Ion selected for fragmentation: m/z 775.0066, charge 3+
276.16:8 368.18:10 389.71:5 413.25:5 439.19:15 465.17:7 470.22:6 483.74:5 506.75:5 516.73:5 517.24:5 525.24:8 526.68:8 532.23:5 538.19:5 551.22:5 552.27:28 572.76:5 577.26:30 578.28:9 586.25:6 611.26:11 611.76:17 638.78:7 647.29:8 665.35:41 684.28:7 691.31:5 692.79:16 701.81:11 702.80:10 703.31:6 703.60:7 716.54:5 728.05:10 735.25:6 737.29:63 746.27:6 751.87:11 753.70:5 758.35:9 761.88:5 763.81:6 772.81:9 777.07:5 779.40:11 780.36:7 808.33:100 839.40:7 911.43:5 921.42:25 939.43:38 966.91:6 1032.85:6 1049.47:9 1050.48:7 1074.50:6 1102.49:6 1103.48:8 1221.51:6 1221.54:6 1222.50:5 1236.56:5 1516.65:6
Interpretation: DSHVLLGGC[+57.0215]YN[+0.9840]GQIAC[+57.0215]WDTR (highly likely)
Modifications: carbamidomethylation on C9, deamidation on N11 and carbamidomethylation on C16 | Molecular formula: C98H147N29O33S2 | Monoisotopic mass: 2322.0158 Da | Error: -7.6 ppm | Intensity explained: 69% | Cleavages seen: 13 of 19 | Precursor neutral mass: 2321.998 Da | Order taken from the database: D1-V4, N11-G12, T19-R20
What each peak is: y2 at 276.16, y4 at 577.26, y5 at 737.29, y6 at 808.33, y7 at 921.42, y8 at 1049.47, y8 2+ at 525.24, y10 at 1221.54, y10 2+ at 611.26, y11 2+ at 692.79, y12 2+ at 772.81, b4 at 439.19, b5 at 552.27, b6 at 665.35, b8 at 779.40, b9 at 939.43, b9 2+ at 470.22, b10 at 1102.49, b13 2+ at 701.81, b14 2+ at 758.35, b17 2+ at 966.91, y8-NH3 2+ at 516.73, y11-NH3 2+ at 684.28, y12-H2O 2+ at 763.81, a9 at 911.43, a10 at 1074.50, y8-NH3 2+ M+1 at 517.24, y10 2+ M+1 at 611.76

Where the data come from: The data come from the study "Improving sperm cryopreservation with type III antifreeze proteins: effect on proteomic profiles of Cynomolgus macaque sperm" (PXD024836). Experimental condition: organism: Macaca fascicularis; material: sperm. Digest: trypsin. The instrument used was timsTOF Pro.